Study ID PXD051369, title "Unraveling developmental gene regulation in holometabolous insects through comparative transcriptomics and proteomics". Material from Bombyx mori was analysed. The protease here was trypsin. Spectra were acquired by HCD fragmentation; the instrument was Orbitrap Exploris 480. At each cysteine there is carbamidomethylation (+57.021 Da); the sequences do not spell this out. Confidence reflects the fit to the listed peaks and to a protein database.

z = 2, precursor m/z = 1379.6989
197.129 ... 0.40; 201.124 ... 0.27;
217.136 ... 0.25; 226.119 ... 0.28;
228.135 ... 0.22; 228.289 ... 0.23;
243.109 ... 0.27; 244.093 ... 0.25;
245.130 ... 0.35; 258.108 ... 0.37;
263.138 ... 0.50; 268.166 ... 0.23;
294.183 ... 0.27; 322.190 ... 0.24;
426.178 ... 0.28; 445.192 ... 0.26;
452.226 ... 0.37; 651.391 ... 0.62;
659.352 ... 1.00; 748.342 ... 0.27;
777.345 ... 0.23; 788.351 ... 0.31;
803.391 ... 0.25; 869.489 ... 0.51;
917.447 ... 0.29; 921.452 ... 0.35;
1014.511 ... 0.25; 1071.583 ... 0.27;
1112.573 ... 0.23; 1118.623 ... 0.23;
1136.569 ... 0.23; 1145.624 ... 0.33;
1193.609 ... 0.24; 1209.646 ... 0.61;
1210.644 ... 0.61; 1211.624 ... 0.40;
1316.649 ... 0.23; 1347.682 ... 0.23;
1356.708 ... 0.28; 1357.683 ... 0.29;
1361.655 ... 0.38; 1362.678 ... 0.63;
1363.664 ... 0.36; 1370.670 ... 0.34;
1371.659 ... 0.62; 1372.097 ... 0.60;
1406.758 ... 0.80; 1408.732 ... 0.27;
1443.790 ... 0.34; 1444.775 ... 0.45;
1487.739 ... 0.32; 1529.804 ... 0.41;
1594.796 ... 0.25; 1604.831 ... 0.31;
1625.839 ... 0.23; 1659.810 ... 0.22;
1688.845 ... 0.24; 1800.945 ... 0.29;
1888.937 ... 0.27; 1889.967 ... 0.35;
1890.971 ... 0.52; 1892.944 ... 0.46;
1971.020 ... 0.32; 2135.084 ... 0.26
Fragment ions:
b2-CH4SO	197.129
b14-NH3++	777.345
b6	788.351
precursor-H2O++	1370.670
y15	1529.804
y18	1800.945
y20	1971.020
Plausible peptides:
- LM(ox)DQHFGLGLTPEDFLSAAAGPLVSR | 60%
- something else | 40%
Neutral mass: 2757.383 Da